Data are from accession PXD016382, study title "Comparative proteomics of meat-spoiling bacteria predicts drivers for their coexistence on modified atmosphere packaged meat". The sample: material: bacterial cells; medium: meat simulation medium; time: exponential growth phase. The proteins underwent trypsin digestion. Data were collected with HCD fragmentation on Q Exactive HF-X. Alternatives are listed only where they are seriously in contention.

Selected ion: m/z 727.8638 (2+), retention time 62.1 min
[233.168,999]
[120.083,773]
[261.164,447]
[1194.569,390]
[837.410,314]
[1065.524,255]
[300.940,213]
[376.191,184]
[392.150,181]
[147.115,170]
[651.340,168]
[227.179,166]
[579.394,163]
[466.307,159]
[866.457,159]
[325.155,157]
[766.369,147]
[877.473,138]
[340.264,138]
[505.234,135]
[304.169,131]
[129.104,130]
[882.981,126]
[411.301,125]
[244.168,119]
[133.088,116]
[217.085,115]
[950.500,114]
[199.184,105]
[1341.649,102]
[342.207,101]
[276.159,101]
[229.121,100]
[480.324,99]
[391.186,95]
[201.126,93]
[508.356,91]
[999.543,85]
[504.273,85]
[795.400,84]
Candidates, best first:
- IFEDIADFLDEK | very high
Modifications: none
Elemental formula: C67H99N13O23
Theoretical neutral mass: 1453.6977 Da
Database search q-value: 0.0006
Neutral mass: 1453.713 Da
Order taken from the database: none
Fragment matches:
imm F	120.083
y1-H2O	129.104
y1	147.115
int(DI-CO)	201.126
int(DI)	229.121
a2	233.168
b2	261.164
y2	276.159
int(DFL)	376.191
y3	391.186
int(FED)	392.150
y4	504.273
b4	505.234
y5	651.340
y6	766.369
y7	837.410
y8	950.500
y9	1065.524
y10	1194.569
y11	1341.649